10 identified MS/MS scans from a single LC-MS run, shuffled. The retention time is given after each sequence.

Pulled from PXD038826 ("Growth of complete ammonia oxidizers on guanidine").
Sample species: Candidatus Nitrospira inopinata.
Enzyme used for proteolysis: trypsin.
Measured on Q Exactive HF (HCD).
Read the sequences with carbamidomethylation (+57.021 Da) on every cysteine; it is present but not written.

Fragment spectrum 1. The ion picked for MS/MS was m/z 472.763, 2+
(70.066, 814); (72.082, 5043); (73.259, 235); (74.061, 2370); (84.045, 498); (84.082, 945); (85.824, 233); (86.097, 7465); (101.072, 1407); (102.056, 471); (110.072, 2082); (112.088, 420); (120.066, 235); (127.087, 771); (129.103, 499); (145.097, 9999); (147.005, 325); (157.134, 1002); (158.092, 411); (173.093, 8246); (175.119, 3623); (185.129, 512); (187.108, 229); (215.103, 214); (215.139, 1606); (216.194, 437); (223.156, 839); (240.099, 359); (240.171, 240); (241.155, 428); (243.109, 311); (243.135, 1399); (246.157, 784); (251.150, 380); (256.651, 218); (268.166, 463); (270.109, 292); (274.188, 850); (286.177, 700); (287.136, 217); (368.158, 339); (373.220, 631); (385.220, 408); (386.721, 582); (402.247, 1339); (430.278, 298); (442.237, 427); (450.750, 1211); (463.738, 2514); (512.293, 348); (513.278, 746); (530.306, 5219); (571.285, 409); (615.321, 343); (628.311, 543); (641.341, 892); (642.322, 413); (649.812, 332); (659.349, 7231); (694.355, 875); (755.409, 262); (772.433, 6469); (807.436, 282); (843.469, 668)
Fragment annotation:
175.119	y1 +R
274.188	y2 +V
402.247	y3 +Q
530.306	y4 +Q
659.349	y5 +E
772.433	y6 +L
386.721	y6^2
843.469	y7 +A
173.093	b2 +TA
286.177	b3 +L
158.092	y1-17
385.220	y3-17
512.293	y4-18
513.278	y4-17
641.341	y5-18
642.322	y5-17
755.409	y6-17
268.166	b3-18
74.061	a1
145.097	a2
157.134	AL-28 internal
185.129	AL internal
215.139	LE-28 internal
243.135	LE internal
72.082	immonium V
84.045	immonium E-18
86.097	immonium L/I
101.072	immonium Q
102.056	immonium E
112.088	immonium R-17
Peptide call: TALEQQVR [0.99]
tR = 13.3 min

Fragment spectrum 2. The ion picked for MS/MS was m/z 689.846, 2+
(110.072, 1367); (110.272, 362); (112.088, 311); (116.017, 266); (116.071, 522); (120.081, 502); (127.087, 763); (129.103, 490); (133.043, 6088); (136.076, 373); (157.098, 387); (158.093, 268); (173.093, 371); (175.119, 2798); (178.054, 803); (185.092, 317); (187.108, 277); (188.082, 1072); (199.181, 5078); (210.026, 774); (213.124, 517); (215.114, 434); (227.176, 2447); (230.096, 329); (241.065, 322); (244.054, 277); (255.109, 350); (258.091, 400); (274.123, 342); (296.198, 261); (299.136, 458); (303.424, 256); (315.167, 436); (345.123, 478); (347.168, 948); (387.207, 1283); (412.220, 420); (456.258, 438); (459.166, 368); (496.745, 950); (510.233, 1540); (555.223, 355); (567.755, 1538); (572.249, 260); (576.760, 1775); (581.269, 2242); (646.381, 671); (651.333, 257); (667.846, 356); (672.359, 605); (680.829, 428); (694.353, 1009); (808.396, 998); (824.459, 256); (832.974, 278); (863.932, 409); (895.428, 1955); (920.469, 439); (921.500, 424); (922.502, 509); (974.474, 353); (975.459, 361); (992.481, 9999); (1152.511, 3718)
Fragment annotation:
175.119	y1 +R
347.168	y3 +GD
510.233	y4 +Y
581.269	y5 +A
694.353	y6 +L
808.396	y7 +N
895.428	y8 +S
992.481	y9 +P
496.745	y9^2
1152.511	y10 +C
576.760	y10^2
227.176	b2 +LI
387.207	b3 +C
158.093	y1-17
974.474	y9-18
975.459	y9-17
567.755	y10-18^2
199.181	a2
157.098	PS-28 internal
185.092	PS internal
230.096	CP-28 internal
258.091	CP internal
274.123	IC internal
299.136	PSN internal
315.167	SNL internal
345.123	CPS internal
412.220	PSNL internal
459.166	CPSN internal
112.088	immonium R-17
133.043	immonium C(cam)
136.076	immonium Y
Peptide call: LICPSNLAYGDR [0.99]
tR = 31.8 min

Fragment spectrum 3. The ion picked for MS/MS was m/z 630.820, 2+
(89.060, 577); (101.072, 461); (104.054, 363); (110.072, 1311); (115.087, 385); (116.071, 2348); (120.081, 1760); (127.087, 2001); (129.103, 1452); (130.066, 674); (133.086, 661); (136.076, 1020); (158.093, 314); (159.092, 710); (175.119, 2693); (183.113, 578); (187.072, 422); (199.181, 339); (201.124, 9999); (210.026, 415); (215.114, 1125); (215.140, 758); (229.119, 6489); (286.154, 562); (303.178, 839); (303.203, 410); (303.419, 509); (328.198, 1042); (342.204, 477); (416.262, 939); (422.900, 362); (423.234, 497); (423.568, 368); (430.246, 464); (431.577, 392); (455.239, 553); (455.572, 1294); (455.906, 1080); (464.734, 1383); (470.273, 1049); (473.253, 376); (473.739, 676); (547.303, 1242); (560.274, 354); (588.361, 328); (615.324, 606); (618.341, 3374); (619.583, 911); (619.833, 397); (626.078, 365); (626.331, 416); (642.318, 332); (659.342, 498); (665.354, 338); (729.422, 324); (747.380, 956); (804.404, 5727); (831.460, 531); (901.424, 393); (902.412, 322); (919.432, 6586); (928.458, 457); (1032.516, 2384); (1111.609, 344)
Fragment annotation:
175.119	y1 +R
303.178	y2 +Q
416.262	y3 +I
547.303	y4 +M
618.341	y5 +A
747.380	y6 +E
804.404	y7 +G
919.432	y8 +D
1032.516	y9 +L
229.119	b2 +DL
342.204	b3 +L
158.093	y1-17
286.154	y2-17
901.424	y8-18
902.412	y8-17
201.124	a2
187.072	GE internal
101.072	immonium Q
104.054	immonium M
Peptide call: DLLDGEAMIQR [0.99]
tR = 44.1 min

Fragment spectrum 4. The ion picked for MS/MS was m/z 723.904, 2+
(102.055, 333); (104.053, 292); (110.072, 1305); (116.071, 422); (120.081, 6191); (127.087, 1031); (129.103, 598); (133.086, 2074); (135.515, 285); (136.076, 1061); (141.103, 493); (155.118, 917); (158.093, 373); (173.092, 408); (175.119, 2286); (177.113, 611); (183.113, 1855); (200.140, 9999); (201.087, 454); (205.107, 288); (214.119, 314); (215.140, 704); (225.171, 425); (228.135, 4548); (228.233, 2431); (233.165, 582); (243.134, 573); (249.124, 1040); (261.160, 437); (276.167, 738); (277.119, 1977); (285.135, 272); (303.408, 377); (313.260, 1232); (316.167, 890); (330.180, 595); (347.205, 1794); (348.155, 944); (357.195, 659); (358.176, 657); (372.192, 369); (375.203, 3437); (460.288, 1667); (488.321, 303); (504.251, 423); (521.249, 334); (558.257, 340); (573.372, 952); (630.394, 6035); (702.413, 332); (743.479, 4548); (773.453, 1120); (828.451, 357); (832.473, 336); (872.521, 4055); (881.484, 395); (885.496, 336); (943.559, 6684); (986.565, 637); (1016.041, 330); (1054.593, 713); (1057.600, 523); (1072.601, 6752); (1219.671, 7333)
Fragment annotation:
175.119	y1 +R
276.167	y2 +T
347.205	y3 +A
460.288	y4 +I
573.372	y5 +L
630.394	y6 +G
743.479	y7 +L
872.521	y8 +E
943.559	y9 +A
1072.601	y10 +E
1219.671	y11 +F
228.135	b2 +NL
375.203	b3 +F
504.251	b4 +E
158.093	y1-17
330.180	y3-17
1054.593	y10-18
357.195	b3-18
358.176	b3-17
558.257	b5-17
200.140	a2
173.092	AT internal
201.087	EA internal
215.140	EL-28 internal
233.165	LF-28 internal
243.134	EL internal
249.124	FE-28 internal
261.160	LF internal
277.119	FE internal
348.155	FEA internal
102.055	immonium E
120.081	immonium F
Peptide call: NLFEAELGLIATR [0.99]
tR = 61.3 min

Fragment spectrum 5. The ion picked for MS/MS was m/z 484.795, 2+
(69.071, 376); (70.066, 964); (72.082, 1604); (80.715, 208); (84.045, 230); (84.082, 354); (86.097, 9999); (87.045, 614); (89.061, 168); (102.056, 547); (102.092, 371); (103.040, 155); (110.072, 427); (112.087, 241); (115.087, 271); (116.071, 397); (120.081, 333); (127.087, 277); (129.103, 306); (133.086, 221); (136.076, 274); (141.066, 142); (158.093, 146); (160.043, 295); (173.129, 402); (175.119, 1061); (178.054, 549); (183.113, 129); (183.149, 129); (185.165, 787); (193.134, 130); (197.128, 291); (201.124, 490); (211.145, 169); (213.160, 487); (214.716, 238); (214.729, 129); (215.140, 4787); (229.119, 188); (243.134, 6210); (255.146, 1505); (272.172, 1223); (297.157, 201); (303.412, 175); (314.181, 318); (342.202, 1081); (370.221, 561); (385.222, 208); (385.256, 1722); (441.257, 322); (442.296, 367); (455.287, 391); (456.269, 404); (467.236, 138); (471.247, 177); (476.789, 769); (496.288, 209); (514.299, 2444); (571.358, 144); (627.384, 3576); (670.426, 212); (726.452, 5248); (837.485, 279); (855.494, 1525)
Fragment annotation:
175.119	y1 +R
272.172	y2 +P
385.256	y3 +I
514.299	y4 +E
627.384	y5 +L
726.452	y6 +V
855.494	y7 +E
243.134	b2 +IE
342.202	b3 +V
455.287	b4 +L
158.093	y1-17
255.146	y2-17
496.288	y4-18
837.485	y7-18
215.140	a2
183.149	IP-28 internal
185.165	VL-28 internal
201.124	EV-28 internal
211.145	IP internal
213.160	VL internal
229.119	EV internal
471.247	EVLE internal
70.066	immonium P
72.082	immonium V
84.045	immonium E-18
86.097	immonium L/I
102.056	immonium E
112.087	immonium R-17
Peptide call: IEVLEIPR [0.99]
tR = 37.6 min

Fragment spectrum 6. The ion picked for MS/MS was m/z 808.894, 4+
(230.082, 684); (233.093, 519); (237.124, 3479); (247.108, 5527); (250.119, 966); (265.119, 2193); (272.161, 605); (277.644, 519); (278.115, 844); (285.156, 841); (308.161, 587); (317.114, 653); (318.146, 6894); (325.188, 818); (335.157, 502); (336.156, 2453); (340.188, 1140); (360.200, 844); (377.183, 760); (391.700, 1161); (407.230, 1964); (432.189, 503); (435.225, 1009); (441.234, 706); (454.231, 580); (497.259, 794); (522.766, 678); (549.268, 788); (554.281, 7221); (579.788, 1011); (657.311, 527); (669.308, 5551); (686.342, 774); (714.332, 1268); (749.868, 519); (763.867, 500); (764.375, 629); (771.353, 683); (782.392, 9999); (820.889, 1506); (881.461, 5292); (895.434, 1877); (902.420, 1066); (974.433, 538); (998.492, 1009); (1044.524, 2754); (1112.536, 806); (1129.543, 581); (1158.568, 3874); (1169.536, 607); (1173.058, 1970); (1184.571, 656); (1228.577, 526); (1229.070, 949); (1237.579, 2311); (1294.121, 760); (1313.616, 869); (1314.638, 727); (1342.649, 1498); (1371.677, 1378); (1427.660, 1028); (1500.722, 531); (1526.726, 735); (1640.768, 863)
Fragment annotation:
360.200	y3 +NAR
497.259	y4 +H
554.281	y5 +G
277.644	y5^2
669.308	y6 +D
335.157	y6^2
782.392	y7 +I
391.700	y7^2
881.461	y8 +V
441.234	y8^2
1044.524	y9 +Y
522.766	y9^2
1158.568	y10 +N
579.788	y10^2
1371.677	y13 +GGV
686.342	y13^2
1500.722	y14 +E
1129.543	y20^2
1173.058	y21^2 +S
1237.579	y22^2 +E
1294.121	y23^2 +L
1342.649	y24^2 +P
895.434	y24^3
265.119	b2 +YT
336.156	b3 +A
435.225	b4 +V
549.268	b5 +N
764.375	y7-18
1228.577	y22-18^2
1229.070	y22-17^2
1526.726	y28-17^2
247.108	b2-18
318.146	b3-18
237.124	a2
308.161	a3
407.230	a4
250.119	NY-28 internal
272.161	TAV internal
278.115	NY internal
285.156	AVN internal
325.188	NPL internal
340.188	PLE internal
377.183	VNY internal
454.231	NPLE internal
Peptide call: YTAVNPLESASRQEWEGGVNYVIDGHNAR [0.99]
tR = 45.7 min

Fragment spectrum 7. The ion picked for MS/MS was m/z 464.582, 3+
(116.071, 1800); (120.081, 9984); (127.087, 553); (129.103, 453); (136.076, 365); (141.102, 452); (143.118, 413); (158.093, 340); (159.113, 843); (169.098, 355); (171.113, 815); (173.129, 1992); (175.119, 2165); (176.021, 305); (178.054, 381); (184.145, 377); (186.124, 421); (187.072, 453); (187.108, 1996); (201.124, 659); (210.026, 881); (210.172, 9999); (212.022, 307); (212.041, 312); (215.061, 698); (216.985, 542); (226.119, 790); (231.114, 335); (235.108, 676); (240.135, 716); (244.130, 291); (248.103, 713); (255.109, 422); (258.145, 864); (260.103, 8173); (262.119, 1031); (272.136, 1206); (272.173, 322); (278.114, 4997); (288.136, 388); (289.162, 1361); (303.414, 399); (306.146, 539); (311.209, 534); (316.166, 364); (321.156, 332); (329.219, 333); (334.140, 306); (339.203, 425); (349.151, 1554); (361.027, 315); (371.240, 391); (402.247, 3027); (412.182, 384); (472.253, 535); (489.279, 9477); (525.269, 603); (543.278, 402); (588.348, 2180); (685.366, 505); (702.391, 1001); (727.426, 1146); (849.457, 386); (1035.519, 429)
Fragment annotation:
175.119	y1 +R
289.162	y2 +N
402.247	y3 +L
489.279	y4 +S
588.348	y5 +V
702.391	y6 +N
849.457	y7 +F
1035.519	y9 +GE
171.113	b2 +LG
258.145	b3 +S
543.278	b6 +VGE
158.093	y1-17
272.136	y2-17
472.253	y4-17
685.366	y6-17
240.135	b3-18
339.203	b4-18
525.269	b6-18
143.118	a2
159.113	SV-28 internal
169.098	SV-18 internal
173.129	SL-28 internal
187.072	GE internal
187.108	SV internal
201.124	SL internal
226.119	GSV-18 internal
244.130	GSV internal
262.119	FN internal
334.140	GEF internal
120.081	immonium F
Peptide call: LGSVGEFNVSLNR [0.99]
tR = 39.5 min

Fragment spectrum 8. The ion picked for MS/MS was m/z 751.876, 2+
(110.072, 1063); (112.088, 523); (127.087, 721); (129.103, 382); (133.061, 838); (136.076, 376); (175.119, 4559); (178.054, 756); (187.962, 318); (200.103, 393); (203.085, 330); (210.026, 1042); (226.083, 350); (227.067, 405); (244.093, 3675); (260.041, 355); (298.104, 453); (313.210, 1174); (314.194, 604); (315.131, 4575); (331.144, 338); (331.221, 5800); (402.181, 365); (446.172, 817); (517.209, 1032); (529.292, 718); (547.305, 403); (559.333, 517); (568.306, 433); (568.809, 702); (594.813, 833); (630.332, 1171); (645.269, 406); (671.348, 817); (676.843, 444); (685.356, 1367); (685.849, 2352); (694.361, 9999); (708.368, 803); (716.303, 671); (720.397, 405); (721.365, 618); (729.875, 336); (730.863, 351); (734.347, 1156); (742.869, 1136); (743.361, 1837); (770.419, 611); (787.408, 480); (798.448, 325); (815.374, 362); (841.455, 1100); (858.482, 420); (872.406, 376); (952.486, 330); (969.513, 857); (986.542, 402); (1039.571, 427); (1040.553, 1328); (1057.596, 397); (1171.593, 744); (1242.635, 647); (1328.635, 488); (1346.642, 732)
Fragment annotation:
175.119	y1 +R
331.221	y2 +R
559.333	y4 +LD
858.482	y7 +AVE
986.542	y8 +Q
529.292	y9^2 +A
594.813	y10^2 +M
630.332	y11^2 +A
694.361	y12^2 +Q
244.093	b2 +DQ
315.131	b3 +A
446.172	b4 +M
517.209	b5 +A
645.269	b6 +Q
716.303	b7 +A
815.374	b8 +V
1328.635	b12
313.210	y2-18
314.194	y2-17
671.348	y5-17
770.419	y6-17
841.455	y7-17
969.513	y8-17
1039.571	y9-18
1040.553	y9-17
1171.593	y10-17
1242.635	y11-17
685.356	y12-18^2
685.849	y12-17^2
226.083	b2-18
227.067	b2-17
298.104	b3-17
742.869	prec-18^2
743.361	prec-17^2
200.103	QA internal
203.085	AM internal
331.144	QAM internal
402.181	QAMA internal
112.088	immonium R-17
Peptide call: DQAMAQAVELDRR [0.99]
tR = 24.0 min

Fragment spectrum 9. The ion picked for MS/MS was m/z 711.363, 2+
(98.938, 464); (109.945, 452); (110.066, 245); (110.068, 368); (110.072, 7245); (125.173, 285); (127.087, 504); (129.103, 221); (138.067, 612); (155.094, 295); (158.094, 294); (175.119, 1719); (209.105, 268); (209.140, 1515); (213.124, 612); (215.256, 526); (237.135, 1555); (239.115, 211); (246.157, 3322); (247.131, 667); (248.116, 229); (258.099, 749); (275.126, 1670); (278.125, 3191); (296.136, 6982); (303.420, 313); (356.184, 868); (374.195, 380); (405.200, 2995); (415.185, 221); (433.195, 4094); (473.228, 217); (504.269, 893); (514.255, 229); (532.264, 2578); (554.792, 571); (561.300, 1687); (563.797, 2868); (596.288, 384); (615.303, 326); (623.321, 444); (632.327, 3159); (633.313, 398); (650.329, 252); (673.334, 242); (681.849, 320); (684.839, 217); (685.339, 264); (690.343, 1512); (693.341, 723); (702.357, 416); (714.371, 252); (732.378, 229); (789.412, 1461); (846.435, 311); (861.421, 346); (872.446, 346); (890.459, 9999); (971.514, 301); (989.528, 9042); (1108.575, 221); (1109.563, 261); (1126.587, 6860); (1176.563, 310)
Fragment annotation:
175.119	y1 +R
246.157	y2 +A
561.300	y5 +SVE
690.343	y6 +E
789.412	y7 +V
890.459	y8 +T
989.528	y9 +V
1126.587	y10 +H
563.797	y10^2
632.327	y11^2 +H
296.136	b3 +SAH
433.195	b4 +H
532.264	b5 +V
633.313	b6 +T
732.378	b7 +V
861.421	b8 +E
1176.563	b11 +SVE
158.094	y1-17
872.446	y8-18
971.514	y9-18
1108.575	y10-18
1109.563	y10-17
554.792	y10-18^2
623.321	y11-18^2
278.125	b3-18
415.185	b4-18
514.255	b5-18
615.303	b6-18
714.371	b7-18
405.200	a4
504.269	a5
702.357	prec-18^2
209.105	AH internal
209.140	HV-28 internal
237.135	HV internal
247.131	HH-28 internal
275.126	HH internal
374.195	HHV internal
110.072	immonium H
Peptide call: SAHHVTVESVEAR [0.99]
tR = 11.8 min

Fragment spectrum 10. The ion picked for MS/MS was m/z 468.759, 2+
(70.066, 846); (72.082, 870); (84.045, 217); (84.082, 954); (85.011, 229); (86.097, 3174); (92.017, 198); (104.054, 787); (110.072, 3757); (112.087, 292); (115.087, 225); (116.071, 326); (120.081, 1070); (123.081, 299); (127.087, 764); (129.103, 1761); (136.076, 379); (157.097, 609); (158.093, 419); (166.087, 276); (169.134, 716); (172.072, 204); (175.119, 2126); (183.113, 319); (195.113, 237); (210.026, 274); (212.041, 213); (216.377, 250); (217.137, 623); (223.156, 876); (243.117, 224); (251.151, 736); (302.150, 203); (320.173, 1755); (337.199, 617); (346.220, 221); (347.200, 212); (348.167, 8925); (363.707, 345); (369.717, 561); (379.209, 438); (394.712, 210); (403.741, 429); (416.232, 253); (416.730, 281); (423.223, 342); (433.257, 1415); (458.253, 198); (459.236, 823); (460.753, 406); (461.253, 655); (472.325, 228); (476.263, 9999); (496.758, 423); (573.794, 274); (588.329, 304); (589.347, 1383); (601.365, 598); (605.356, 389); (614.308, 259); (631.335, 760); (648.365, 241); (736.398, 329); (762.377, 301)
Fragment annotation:
175.119	y1 +R
379.209	y3 +GF
476.263	y4 +P
589.347	y5 +I
363.707	y6^2 +H
348.167	b3 +[Gln->pyro-Glu]-QVH
461.253	b4 +I
158.093	y1-17
458.253	y4-18
459.236	y4-17
84.045	a1
183.113	a2
320.173	a3
433.257	a4
223.156	HI-28 internal
251.151	HI internal
302.150	PGF internal
70.066	immonium P
72.082	immonium V
86.097	immonium L/I
110.072	immonium H
112.087	immonium R-17
120.081	immonium F
Peptide call: [Gln->pyro-Glu]-QVHIPGFR [0.99]
tR = 39.4 min